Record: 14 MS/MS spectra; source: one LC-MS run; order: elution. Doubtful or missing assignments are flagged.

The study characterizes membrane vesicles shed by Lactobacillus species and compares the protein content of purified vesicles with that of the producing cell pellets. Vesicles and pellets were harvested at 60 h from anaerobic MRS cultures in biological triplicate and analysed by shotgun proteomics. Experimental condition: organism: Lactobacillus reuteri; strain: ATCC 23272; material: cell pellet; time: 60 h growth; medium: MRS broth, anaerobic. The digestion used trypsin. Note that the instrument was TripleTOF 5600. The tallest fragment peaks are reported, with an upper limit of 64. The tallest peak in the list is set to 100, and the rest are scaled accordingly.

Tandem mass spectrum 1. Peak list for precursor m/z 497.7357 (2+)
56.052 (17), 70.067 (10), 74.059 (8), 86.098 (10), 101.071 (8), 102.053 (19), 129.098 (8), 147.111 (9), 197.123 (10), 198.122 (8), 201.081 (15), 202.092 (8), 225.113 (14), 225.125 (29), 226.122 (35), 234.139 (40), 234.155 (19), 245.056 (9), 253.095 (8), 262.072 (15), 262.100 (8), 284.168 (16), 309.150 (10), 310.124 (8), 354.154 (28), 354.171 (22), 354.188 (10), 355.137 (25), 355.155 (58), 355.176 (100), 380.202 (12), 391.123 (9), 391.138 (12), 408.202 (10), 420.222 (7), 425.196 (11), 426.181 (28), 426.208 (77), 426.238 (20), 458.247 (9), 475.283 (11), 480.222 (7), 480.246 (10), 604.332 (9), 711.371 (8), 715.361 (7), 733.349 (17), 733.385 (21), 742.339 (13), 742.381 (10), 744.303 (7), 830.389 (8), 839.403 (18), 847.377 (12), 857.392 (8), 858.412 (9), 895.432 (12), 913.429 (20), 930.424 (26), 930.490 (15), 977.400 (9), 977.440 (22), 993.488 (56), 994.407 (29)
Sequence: M[+15.9949]NEEQISK
Confidence: 90%
Not ruled out: none found
Modifications: oxidation on M1
Calculated monoisotopic mass: 993.4437 Da
Share of listed intensity explained: 18%
Bonds covered: 6 of 7
Species: Limosilactobacillus reuteri
Peaks accounted for: 147.11 [y1], 234.14 [y2], 475.28 [y4], 604.33 [y5], 733.39 [y6], 847.38 [y7], 262.07 [b2], 391.12 [b3], 129.10 [y1-H2O], 458.25 [y4-NH3], 715.36 [y6-H2O], 830.39 [y7-NH3], 245.06 [b2-NH3], 744.30 [b6-NH3], 86.10 [immonium L/I], 101.07 [immonium Q], 102.05 [immonium E]

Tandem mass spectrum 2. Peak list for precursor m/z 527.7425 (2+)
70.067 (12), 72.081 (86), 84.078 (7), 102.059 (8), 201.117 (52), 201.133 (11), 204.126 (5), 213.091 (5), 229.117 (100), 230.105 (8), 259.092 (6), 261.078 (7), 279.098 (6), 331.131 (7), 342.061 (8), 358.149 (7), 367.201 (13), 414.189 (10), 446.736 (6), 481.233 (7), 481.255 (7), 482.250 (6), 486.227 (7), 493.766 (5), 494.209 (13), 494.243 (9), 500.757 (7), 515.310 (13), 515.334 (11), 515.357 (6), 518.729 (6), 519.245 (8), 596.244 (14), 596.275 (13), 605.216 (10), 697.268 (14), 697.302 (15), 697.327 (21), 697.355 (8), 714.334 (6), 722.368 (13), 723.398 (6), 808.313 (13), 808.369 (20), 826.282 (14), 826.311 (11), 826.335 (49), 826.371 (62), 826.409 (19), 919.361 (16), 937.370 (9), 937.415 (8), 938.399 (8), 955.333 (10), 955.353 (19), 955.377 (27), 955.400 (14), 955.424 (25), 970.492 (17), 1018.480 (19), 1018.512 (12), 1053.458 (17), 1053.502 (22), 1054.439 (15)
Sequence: VEETDNYGK
Confidence: 99%
Not ruled out: none found
Modifications: none
Calculated monoisotopic mass: 1053.4615 Da
Share of listed intensity explained: 44%
Bonds covered: 6 of 8
Species: Limosilactobacillus reuteri
Peaks accounted for: 367.20 [y3], 481.23 [y4], 596.28 [y5], 697.33 [y6], 826.37 [y7], 955.40 [y8], 229.12 [b2], 358.15 [b3], 808.37 [y7-H2O], 937.37 [y8-H2O], 938.40 [y8-NH3], 201.12 [a2], 518.73 [precursor-H2O^2], 519.25 [precursor-NH3^2], 259.09 [internal-EE], 331.13 [internal-TDN], 72.08 [immonium V], 102.06 [immonium E]

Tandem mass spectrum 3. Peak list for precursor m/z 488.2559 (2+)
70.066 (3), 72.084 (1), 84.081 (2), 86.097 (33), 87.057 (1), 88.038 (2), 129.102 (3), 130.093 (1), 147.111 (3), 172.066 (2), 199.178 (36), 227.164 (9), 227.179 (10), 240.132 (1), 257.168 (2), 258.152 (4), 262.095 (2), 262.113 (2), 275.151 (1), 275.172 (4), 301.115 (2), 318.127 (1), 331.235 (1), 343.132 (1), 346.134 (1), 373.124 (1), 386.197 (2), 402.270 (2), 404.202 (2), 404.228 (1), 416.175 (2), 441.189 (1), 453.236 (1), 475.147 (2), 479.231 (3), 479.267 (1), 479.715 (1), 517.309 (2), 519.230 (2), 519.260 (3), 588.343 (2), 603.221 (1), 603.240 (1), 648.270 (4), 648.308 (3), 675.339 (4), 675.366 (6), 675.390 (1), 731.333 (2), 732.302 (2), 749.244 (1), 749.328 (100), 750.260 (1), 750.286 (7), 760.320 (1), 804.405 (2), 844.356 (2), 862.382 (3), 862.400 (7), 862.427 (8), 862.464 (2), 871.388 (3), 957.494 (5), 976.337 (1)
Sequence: IITEDEQK
Confidence: 70%
Not ruled out: ILTEDEQK (30%)
Peaks accounted for under the best match: 147.11 [y1], 275.17 [y2], 404.20 [y3], 519.23 [y4], 648.27 [y5], 749.33 [y6], 862.43 [y7], 227.18 [b2], 129.10 [y1-H2O], 258.15 [y2-NH3], 386.20 [y3-H2O], 731.33 [y6-H2O], 732.30 [y6-NH3], 199.18 [a2], 479.23 [precursor-H2O^2], 84.08 [immonium K-NH3], 86.10 [immonium L/I], 88.04 [immonium D]

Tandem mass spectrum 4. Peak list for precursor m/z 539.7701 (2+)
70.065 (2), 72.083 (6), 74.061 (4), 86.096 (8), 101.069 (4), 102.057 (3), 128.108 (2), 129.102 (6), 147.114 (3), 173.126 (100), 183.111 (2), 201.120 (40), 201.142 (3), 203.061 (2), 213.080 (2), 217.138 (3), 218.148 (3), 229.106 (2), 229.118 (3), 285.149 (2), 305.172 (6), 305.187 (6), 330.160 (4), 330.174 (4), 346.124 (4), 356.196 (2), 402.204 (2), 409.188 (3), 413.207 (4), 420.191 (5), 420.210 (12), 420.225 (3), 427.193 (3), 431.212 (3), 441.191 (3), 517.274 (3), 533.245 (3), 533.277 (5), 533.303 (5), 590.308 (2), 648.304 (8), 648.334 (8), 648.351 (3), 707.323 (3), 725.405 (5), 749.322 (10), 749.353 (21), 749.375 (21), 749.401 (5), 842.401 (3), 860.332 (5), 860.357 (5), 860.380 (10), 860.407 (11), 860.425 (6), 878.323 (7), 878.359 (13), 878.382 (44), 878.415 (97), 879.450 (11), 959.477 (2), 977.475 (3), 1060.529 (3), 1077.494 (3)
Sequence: TVETDIDSAK
Confidence: 99%
Not ruled out: none found
Modifications: none
Calculated monoisotopic mass: 1077.5190 Da
Share of listed intensity explained: 61%
Bonds covered: 9 of 9
Species: Limosilactobacillus reuteri
Peaks accounted for: 147.11 [y1], 218.15 [y2], 305.19 [y3], 420.21 [y4], 533.30 [y5], 648.33 [y6], 749.38 [y7], 878.42 [y8], 977.48 [y9], 201.12 [b2], 330.16 [b3], 431.21 [b4], 129.10 [y1-H2O], 402.20 [y4-H2O], 860.41 [y8-H2O], 959.48 [y9-H2O], 183.11 [b2-H2O], 413.21 [b4-H2O], 74.06 [a1], 173.13 [a2], 229.12 [internal-VE], 346.12 [internal-ETD], 72.08 [immonium V], 86.10 [immonium L/I], 102.06 [immonium E]

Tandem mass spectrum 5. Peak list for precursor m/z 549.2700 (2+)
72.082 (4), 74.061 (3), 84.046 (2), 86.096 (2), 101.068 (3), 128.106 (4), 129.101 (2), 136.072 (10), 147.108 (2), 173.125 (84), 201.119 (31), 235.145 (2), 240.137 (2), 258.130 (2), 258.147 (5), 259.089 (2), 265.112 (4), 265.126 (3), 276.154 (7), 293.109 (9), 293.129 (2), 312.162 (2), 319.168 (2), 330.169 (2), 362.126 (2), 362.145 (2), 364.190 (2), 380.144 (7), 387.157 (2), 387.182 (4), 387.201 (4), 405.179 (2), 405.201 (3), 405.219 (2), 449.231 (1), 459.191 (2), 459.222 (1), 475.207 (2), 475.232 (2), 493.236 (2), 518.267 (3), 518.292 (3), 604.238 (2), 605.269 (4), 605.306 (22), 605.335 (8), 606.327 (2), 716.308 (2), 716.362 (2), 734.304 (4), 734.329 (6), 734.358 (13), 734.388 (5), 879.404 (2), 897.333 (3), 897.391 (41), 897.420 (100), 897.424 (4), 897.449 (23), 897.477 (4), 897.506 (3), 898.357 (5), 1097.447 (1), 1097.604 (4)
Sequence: TVYESLEEK
Confidence: 99%
Not ruled out: none found
Modifications: none
Calculated monoisotopic mass: 1096.5288 Da
Share of listed intensity explained: 64%
Bonds covered: 7 of 8
Species: Limosilactobacillus reuteri
Peaks accounted for: 147.11 [y1], 276.15 [y2], 405.20 [y3], 518.29 [y4], 605.31 [y5], 734.36 [y6], 897.42 [y7], 449.23 [y7^2], 201.12 [b2], 364.19 [b3], 493.24 [b4], 129.10 [y1-H2O], 258.15 [y2-H2O], 387.18 [y3-H2O], 716.36 [y6-H2O], 879.40 [y7-H2O], 475.21 [b4-H2O], 74.06 [a1], 173.13 [a2], 259.09 [internal-EE], 293.11 [internal-YE], 330.17 [internal-ESL], 380.14 [internal-YES], 72.08 [immonium V], 84.05 [immonium E-H2O], 86.10 [immonium L/I]

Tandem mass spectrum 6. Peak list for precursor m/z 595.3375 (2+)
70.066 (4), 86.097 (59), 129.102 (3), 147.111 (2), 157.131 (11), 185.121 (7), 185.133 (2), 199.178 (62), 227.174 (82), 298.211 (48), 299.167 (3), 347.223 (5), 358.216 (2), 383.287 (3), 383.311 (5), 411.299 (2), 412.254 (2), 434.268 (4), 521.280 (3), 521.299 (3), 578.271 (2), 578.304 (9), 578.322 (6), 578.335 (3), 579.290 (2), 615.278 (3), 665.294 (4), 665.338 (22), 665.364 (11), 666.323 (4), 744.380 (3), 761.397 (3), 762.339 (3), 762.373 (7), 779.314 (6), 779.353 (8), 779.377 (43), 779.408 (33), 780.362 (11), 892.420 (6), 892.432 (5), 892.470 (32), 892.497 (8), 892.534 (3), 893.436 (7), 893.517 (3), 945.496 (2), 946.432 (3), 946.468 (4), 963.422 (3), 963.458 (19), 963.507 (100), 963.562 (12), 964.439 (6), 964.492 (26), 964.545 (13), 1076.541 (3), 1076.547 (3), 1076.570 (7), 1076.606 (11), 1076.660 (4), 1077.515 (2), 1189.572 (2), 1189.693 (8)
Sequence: ILAINSGSSSIK
Confidence: 99%
Not ruled out: none found
Modifications: none
Calculated monoisotopic mass: 1188.6714 Da
Share of listed intensity explained: 64%
Bonds covered: 10 of 11
Species: Limosilactobacillus reuteri
Peaks accounted for: 147.11 [y1], 347.22 [y3], 434.27 [y4], 521.30 [y5], 578.32 [y6], 665.34 [y7], 779.38 [y8], 892.47 [y9], 963.51 [y10], 1076.61 [y11], 227.17 [b2], 298.21 [b3], 411.30 [b4], 129.10 [y1-H2O], 761.40 [y8-H2O], 762.37 [y8-NH3], 945.50 [y10-H2O], 946.47 [y10-NH3], 199.18 [a2], 299.17 [internal-AIN], 412.25 [internal-LAIN], 86.10 [immonium L/I]

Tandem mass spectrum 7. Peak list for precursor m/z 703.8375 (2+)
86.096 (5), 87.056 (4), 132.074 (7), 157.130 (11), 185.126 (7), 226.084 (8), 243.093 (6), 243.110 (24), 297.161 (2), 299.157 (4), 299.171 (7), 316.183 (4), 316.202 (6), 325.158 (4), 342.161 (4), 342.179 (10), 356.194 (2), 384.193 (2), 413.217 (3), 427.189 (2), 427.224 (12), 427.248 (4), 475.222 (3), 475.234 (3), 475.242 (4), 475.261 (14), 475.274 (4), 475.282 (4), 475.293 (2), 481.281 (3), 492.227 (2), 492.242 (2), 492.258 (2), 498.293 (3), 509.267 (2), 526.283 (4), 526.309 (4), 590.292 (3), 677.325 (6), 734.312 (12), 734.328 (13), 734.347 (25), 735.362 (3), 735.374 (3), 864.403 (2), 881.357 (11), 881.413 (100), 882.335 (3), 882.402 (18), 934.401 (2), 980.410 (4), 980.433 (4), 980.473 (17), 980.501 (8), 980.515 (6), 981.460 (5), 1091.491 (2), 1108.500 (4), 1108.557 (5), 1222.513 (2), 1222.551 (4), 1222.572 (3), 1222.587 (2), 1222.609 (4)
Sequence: AINQVFGSDSNVR
Confidence: 99%
Not ruled out: none found
Modifications: none
Calculated monoisotopic mass: 1405.6950 Da
Share of listed intensity explained: 62%
Bonds covered: 8 of 12
Species: Limosilactobacillus reuteri
Peaks accounted for: 475.26 [y4], 590.29 [y5], 677.33 [y6], 734.35 [y7], 881.41 [y8], 980.47 [y9], 1108.56 [y10], 1222.59 [y11], 185.13 [b2], 299.17 [b3], 427.22 [b4], 526.31 [b5], 864.40 [y8-NH3], 1091.49 [y10-NH3], 509.27 [b5-NH3], 157.13 [a2], 243.11 [internal-NQ], 342.18 [internal-NQV], 356.19 [internal-INQ], 86.10 [immonium L/I], 87.06 [immonium N], 735.36 [y7 13C], 882.40 [y8 13C], 981.46 [y9 13C]

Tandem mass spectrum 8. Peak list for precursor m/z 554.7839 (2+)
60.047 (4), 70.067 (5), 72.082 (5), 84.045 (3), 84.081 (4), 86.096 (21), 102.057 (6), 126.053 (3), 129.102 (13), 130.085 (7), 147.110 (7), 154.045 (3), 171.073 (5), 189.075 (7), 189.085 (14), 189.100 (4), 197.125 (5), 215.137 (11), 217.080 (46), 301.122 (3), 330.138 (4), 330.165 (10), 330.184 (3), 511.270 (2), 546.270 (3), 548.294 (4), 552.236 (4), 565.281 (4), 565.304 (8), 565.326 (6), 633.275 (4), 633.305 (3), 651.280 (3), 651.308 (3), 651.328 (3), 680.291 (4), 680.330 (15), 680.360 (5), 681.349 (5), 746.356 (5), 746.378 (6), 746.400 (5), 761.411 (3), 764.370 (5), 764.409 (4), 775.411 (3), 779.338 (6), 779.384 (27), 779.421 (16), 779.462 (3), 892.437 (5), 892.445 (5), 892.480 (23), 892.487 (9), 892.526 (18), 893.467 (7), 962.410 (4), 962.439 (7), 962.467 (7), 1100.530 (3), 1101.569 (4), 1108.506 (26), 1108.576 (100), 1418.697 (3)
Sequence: SELVDRFDK
Confidence: 99%
Not ruled out: none found
Modifications: none
Calculated monoisotopic mass: 1107.5560 Da
Share of listed intensity explained: 36%
Bonds covered: 6 of 8
Species: Limosilactobacillus reuteri
Peaks accounted for: 147.11 [y1], 565.30 [y4], 680.33 [y5], 779.42 [y6], 892.49 [y7], 511.27 [y8^2], 217.08 [b2], 330.17 [b3], 962.47 [b8], 129.10 [y1-H2O], 130.09 [y1-NH3], 548.29 [y4-NH3], 761.41 [y6-H2O], 60.05 [a1], 189.09 [a2], 546.27 [precursor-NH3^2], 72.08 [immonium V], 84.05 [immonium E-H2O], 84.08 [immonium K-NH3], 86.10 [immonium L/I], 102.06 [immonium E]

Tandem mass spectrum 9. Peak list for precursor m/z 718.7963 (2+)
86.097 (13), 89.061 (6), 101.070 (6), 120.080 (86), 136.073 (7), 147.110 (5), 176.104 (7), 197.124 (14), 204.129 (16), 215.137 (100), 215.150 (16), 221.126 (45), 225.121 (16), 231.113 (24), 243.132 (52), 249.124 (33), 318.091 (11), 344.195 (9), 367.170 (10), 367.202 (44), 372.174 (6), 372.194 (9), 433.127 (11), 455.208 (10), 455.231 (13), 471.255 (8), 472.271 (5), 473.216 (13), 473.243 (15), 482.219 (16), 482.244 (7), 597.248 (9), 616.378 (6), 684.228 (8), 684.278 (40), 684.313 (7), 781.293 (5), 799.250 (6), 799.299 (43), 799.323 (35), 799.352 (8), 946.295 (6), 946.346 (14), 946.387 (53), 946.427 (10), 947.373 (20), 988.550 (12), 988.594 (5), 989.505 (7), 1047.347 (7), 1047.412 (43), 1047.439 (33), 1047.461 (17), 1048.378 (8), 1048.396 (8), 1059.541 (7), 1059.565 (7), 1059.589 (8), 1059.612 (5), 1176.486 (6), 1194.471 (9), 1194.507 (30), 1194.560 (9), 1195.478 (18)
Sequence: ELFTFDSDDYGK
Confidence: 99%
Not ruled out: none found
Modifications: none
Calculated monoisotopic mass: 1435.6143 Da
Share of listed intensity explained: 62%
Bonds covered: 10 of 11
Species: Limosilactobacillus reuteri
Peaks accounted for: 147.11 [y1], 204.13 [y2], 367.20 [y3], 482.22 [y4], 597.25 [y5], 684.28 [y6], 799.30 [y7], 946.39 [y8], 1047.44 [y9], 1194.51 [y10], 243.13 [b2], 781.29 [y7-H2O], 1176.49 [y10-H2O], 225.12 [b2-H2O], 372.19 [b3-H2O], 473.24 [b4-H2O], 215.14 [a2], 221.13 [internal-FT-CO], 231.11 [internal-FT-H2O], 249.12 [internal-FT], 318.09 [internal-DSD], 86.10 [immonium L/I], 120.08 [immonium F], 136.07 [immonium Y]

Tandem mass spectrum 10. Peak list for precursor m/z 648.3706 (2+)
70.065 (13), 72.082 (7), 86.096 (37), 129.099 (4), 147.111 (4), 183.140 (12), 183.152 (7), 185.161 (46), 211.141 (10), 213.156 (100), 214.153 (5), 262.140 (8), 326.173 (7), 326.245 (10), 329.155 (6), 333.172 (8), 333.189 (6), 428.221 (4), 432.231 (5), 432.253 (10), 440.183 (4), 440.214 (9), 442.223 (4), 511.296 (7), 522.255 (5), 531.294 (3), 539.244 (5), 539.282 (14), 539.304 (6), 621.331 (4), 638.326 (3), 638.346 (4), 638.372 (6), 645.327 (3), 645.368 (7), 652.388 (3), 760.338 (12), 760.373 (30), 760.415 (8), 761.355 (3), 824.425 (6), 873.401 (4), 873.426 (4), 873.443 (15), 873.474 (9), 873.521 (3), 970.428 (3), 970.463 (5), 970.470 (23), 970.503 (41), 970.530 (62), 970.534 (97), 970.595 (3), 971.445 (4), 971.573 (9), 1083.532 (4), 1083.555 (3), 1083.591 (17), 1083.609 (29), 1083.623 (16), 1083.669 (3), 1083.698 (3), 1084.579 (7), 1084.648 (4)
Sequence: LVLPIDNVVADK
Confidence: 99%
Not ruled out: none found
Modifications: none
Calculated monoisotopic mass: 1294.7497 Da
Share of listed intensity explained: 53%
Bonds covered: 10 of 11
Species: Limosilactobacillus reuteri
Peaks accounted for: 147.11 [y1], 262.14 [y2], 333.17 [y3], 432.25 [y4], 531.29 [y5], 645.37 [y6], 760.37 [y7], 873.47 [y8], 970.53 [y9], 1083.61 [y10], 213.16 [b2], 326.25 [b3], 428.22 [y8-H2O^2], 185.16 [a2], 183.15 [internal-LP-CO], 211.14 [internal-LP], 326.17 [internal-PID], 440.21 [internal-PIDN], 539.28 [internal-PIDNV], 638.35 [internal-PIDNVV], 70.07 [immonium P], 72.08 [immonium V], 86.10 [immonium L/I]

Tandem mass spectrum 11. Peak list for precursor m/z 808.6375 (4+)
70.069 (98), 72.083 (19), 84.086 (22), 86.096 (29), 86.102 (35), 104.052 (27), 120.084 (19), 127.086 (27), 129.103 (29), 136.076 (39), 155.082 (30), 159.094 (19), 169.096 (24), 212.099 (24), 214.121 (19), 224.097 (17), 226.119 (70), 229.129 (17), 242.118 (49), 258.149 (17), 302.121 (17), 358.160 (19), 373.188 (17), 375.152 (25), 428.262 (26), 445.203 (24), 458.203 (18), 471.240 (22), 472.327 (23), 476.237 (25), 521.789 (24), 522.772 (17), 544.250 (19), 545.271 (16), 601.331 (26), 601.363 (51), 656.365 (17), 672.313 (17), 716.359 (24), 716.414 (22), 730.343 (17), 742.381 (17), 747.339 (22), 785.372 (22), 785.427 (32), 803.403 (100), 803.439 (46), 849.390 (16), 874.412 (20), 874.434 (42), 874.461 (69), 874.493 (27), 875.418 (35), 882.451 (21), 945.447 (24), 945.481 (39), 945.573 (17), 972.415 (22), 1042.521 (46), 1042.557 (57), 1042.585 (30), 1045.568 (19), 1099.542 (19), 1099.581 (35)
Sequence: KLWDIEKPQFPNYTPGSMGPAASDELLAR
Confidence: 90%
Not ruled out: none found
Modifications: none
Calculated monoisotopic mass: 3230.6070 Da
Share of listed intensity explained: 42%
Bonds covered: 11 of 28
Species: Limosilactobacillus reuteri
Peaks accounted for: 472.33 [y4], 601.36 [y5], 716.41 [y6], 803.44 [y7], 874.46 [y8], 945.48 [y9], 1042.56 [y10], 521.79 [y10^2], 1099.58 [y11], 428.26 [b3], 656.37 [b5], 785.43 [b6], 229.13 [y2-NH3], 226.12 [internal-GPA], 242.12 [internal-PGS], 358.16 [internal-DIE], 373.19 [internal-PQF], 471.24 [internal-DELL], 544.25 [internal-WDIE], 747.34 [internal-PQFPNY], 86.10 [immonium L/I], 104.05 [immonium M], 136.08 [immonium Y], 159.09 [immonium W]

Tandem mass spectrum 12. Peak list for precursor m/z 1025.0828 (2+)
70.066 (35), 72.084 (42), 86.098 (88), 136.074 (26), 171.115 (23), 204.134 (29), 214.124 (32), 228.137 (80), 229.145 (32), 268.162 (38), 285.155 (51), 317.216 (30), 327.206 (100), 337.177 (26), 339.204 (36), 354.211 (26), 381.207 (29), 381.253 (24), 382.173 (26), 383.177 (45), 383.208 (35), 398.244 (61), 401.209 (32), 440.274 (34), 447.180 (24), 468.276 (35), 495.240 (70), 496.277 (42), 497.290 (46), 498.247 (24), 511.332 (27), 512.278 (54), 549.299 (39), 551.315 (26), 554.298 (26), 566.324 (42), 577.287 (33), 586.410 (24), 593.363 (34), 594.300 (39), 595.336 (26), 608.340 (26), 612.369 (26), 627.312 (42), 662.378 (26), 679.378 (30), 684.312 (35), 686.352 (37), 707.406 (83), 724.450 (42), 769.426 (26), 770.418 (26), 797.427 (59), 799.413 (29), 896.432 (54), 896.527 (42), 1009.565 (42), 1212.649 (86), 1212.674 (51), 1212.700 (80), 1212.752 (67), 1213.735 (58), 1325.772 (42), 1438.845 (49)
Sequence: LNVANVLIPLGDIMGIVLGK
Confidence: 99%
Not ruled out: none found
Modifications: none
Calculated monoisotopic mass: 2048.2068 Da
Share of listed intensity explained: 44%
Bonds covered: 10 of 19
Species: Limosilactobacillus reuteri
Peaks accounted for: 204.13 [y2], 317.22 [y3], 586.41 [y6], 1212.70 [y12], 1325.77 [y13], 1438.85 [y14], 228.14 [b2], 327.21 [b3], 398.24 [b4], 512.28 [b5], 724.45 [b7], 381.21 [b4-NH3], 495.24 [b5-NH3], 593.36 [b6-H2O], 707.41 [b7-NH3], 268.16 [internal-PLG], 285.16 [internal-NVA], 381.25 [internal-IPLG], 496.28 [internal-PLGDI], 627.31 [internal-PLGDIM], 70.07 [immonium P], 86.10 [immonium L/I], 229.15 [b2 13C]

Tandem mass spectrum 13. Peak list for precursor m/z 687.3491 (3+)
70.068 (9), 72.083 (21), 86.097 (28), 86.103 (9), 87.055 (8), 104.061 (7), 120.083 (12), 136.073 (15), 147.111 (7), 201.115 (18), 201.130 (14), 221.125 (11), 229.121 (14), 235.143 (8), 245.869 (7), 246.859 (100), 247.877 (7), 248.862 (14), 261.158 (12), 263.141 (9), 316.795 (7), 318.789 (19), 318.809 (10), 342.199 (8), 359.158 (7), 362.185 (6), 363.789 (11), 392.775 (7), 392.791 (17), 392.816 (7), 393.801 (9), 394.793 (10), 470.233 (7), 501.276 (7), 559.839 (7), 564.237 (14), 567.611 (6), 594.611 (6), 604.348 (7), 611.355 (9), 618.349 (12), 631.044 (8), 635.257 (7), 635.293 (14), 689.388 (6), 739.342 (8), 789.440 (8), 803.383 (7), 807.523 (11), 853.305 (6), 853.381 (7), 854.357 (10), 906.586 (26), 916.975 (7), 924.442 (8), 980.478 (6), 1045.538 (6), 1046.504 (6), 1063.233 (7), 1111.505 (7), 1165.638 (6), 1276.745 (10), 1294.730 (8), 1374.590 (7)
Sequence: DIILRPVVTEASMAGMDNK
Confidence: 99%
Not ruled out: none found
Modifications: none
Calculated monoisotopic mass: 2059.0442 Da
Share of listed intensity explained: 33%
Bonds covered: 11 of 18
Species: Limosilactobacillus reuteri
Peaks accounted for: 147.11 [y1], 261.16 [y2], 564.24 [y5], 635.29 [y6], 853.38 [y8], 803.38 [y15^2], 229.12 [b2], 342.20 [b3], 807.52 [b7], 906.59 [b8], 604.35 [b11^2], 1294.73 [b12], 359.16 [y3-NH3], 559.84 [b10-H2O^2], 1276.75 [b12-H2O], 201.13 [a2], 70.07 [immonium P], 72.08 [immonium V], 86.10 [immonium L/I], 87.06 [immonium N]

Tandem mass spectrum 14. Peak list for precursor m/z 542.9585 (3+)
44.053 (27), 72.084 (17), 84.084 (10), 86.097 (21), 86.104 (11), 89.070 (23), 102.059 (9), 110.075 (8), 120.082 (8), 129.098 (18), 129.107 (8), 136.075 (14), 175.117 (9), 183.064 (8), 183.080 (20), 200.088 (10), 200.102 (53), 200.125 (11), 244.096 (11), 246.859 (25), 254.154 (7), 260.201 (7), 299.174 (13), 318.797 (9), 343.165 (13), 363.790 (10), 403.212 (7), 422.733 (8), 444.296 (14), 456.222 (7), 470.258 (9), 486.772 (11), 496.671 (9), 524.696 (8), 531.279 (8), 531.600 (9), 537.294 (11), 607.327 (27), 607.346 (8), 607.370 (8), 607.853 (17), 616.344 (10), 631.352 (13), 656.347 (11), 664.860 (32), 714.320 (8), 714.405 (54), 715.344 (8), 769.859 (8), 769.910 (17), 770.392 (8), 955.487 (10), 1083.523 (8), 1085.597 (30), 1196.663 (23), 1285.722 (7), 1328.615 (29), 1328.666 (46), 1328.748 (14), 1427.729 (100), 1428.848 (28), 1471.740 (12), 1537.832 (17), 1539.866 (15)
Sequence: AQVDQIQVEGDLRR
Confidence: 99%
Not ruled out: none found
Modifications: none
Calculated monoisotopic mass: 1625.8485 Da
Share of listed intensity explained: 52%
Bonds covered: 9 of 13
Species: Limosilactobacillus reuteri
Peaks accounted for: 175.12 [y1], 444.30 [y3], 616.34 [y5], 422.73 [y7^2], 486.77 [y8^2], 1085.60 [y9], 607.33 [y10^2], 1328.67 [y11], 664.86 [y11^2], 1427.73 [y12], 714.41 [y12^2], 200.10 [b2], 299.17 [b3], 955.49 [y8-NH3], 1196.66 [y10-NH3], 656.35 [y11-NH3^2], 1537.83 [y13-H2O], 769.91 [y13-NH3^2], 183.08 [b2-NH3], 537.29 [precursor-NH3^3], 470.26 [internal-IQVE], 86.10 [immonium L/I]